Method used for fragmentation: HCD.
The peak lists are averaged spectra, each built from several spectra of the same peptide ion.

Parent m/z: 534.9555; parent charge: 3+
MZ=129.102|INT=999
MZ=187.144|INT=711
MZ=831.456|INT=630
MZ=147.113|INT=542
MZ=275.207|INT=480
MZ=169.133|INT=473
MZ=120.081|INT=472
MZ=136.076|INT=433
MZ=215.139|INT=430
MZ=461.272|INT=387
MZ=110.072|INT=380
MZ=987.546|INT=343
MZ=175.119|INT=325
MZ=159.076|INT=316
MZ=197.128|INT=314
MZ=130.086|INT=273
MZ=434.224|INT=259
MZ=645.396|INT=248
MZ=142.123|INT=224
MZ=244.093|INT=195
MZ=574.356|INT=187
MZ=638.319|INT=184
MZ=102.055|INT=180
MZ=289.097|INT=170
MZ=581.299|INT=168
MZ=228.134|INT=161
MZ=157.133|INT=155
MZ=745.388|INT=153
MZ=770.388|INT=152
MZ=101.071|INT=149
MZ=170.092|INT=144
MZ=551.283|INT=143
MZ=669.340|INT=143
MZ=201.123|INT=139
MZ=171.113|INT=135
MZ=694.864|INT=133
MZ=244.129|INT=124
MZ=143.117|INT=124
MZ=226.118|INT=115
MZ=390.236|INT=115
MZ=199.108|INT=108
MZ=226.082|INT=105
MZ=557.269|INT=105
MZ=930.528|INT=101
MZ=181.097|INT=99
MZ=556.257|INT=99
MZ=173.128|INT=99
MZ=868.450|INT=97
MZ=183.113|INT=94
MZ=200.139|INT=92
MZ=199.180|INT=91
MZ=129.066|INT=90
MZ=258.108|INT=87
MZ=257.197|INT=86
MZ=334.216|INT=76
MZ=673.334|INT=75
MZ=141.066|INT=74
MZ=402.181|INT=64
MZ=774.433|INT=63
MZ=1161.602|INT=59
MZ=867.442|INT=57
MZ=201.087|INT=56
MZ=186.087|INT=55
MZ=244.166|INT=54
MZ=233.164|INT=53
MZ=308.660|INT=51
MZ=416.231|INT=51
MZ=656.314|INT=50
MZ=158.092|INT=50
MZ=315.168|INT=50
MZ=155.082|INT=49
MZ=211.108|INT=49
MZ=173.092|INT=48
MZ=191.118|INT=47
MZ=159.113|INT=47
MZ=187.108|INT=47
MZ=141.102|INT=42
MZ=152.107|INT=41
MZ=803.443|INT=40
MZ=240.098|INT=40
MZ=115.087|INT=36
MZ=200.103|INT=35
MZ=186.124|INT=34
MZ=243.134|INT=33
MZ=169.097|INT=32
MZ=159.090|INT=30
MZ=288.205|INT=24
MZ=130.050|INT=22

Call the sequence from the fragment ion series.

Precursor (3+) at m/z 534.9555: neutral mass 1601.845 Da.

Take water plus a proton (19.018) as the start and read the y series from the C-terminus:
y1 147.113: +128.095 = K
y2 275.207: +128.094 = K
y3 390.236: +115.029 = D
y4 461.272: +71.036 = A
y5 574.356: +113.084 = L/I
y6 645.396: +71.040 = A
y7 774.433: +129.037 = E
y8 831.456: +57.023 = G
y9 930.528: +99.072 = V
y10 987.546: +57.018 = G
y(n) 1161.602: +174.056 = a gap, perhaps A + C, or S + S
From the last y ion to the intact peptide (MH+): 441.25 = a stretch that the mass alone does not identify

b ladder (N-terminus first), start = proton (1.007):
b2 215.139: +214.132 = a gap, perhaps L/I + T
b(n) 673.334: +458.195 = a stretch that the mass alone does not identify

From b 215.139, y 1161.602 and the neutral mass: 227.12 = a gap, perhaps L/I + N, or Q + V

What the steps support is <gap 214.132><gap 227.12><gap 174.056>GVGEALADKK; they leave the rest open. L is written for L/I.

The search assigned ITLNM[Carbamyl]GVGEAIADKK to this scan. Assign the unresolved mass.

214.132: IT, 214.132 by calculation
227.12: LN, 227.127 by calculation
174.056: M[Carbamyl], 174.046 by calculation
Peptide mass: 1601.845 Da (calculated).

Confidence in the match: 0.99
Labelled peaks: 102.055 imm(E) | 129.102 y1-18 | 130.086 y1-17 | 147.113 y1 | 187.108 y3-17(2+) | 187.144 a2 | 197.128 b2-18 | 215.139 b2 | 240.098 internal GEA-18 | 257.197 y2-18 | 258.108 internal GEA | 275.207 y2 | 315.168 internal ADK | 390.236 y3 | 402.181 internal LNM[Carbamyl] | 416.231 y8(2+) | 461.272 y4 | 574.356 y5 | 581.299 y11(2+) | 638.319 y12(2+) | 645.396 y6 | 673.334 b6 | 694.864 y13(2+) | 745.388 y14(2+) | 774.433 y7 | 831.456 y8 | 930.528 y9 | 987.546 y10 | 1161.602 y11